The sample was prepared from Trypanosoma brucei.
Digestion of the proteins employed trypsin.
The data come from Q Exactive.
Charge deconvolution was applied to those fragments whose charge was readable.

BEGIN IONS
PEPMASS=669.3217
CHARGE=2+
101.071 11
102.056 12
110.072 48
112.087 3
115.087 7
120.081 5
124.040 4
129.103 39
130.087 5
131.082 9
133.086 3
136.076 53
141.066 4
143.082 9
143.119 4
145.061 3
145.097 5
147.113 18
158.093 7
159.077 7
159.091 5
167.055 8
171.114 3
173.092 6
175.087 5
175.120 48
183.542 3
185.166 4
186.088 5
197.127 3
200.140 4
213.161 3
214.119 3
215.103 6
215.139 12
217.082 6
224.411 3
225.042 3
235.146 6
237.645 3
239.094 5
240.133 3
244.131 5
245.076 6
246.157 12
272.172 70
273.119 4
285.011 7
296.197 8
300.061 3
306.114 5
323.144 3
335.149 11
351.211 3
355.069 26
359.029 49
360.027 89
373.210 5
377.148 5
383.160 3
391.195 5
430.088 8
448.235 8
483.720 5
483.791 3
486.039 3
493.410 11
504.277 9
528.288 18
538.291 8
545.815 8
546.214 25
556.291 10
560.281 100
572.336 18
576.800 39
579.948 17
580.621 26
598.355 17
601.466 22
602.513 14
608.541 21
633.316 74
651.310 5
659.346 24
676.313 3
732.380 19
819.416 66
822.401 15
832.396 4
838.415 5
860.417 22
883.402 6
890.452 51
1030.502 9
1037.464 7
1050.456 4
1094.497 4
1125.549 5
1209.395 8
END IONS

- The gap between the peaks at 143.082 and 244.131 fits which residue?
  The interval measures 101.049 and matches threonine (T), residue mass 101.048.

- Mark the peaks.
  101.071 -> immonium Q, 112.087 -> immonium R-NH3, 115.087 -> a2, 143.082 -> b2, 158.093 -> y1-NH3, 175.120 -> y1, 244.131 -> b3, 306.114 -> internal TGM[Oxidation], 335.149 -> y2, 377.148 -> internal ATGM[Oxidation], 448.235 -> y3, 633.316 -> y5, 732.380 -> y6, 819.416 -> y7, 890.452 -> y8, 1094.497 -> y10

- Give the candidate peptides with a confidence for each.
  AATGM[Oxidation]ASVGQLC[Carbamidomethyl]R 99%

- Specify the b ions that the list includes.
  b2 and b3.

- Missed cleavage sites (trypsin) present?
  There are none.